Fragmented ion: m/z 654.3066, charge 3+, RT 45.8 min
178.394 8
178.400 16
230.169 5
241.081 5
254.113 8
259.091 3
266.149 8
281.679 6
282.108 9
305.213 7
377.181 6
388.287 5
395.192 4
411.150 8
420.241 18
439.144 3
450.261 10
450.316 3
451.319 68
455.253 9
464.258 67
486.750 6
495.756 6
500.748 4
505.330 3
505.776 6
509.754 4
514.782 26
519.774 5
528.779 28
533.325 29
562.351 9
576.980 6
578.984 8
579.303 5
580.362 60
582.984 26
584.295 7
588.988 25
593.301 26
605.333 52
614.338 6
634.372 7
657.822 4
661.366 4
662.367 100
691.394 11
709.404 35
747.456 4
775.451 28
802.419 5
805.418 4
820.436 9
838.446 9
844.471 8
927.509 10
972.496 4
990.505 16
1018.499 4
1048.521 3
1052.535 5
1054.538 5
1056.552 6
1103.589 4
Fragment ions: y1 = 451.319, y2 = 580.362, y3 = 709.404, y4 = 838.446, b1 = 420.241, b2 = 533.325, b3 = 662.367, b4 = 775.451, y2-H2O = 562.351, y2-H2O²⁺ = 281.679, y3-H2O = 691.394, y4-H2O = 820.436, b5-H3PO4 = 844.471, a2 = 505.330, a3 = 634.372, a4 = 747.456, internal EE-H2O = 241.081, internal EE = 259.091, tag ion = 305.213
Plausible peptides:
- (+304.21)-DIEIS(+79.97)T(+79.97)EEEK(+304.21) | high, 99%
Modifications: a TMTpro tag on the N-terminus, phosphorylation on S5, phosphorylation on T6 and a TMTpro tag on K10 | Formula: C65[13C]14H133N13[15N]4O35P2 | Precursor error: +0.2 ppm | Intensity explained: 46% | Cleavages seen: 8 of 9 | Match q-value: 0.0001 | Measured neutral mass: 1959.898 Da

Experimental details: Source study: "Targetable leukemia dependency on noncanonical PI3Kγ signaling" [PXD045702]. Organism(s): Homo sapiens. Experimental condition: extract: phosphopeptide enrichment (Fe-NTA). The digesting enzyme was trypsin. Acquisition: HCD on Orbitrap Fusion Lumos.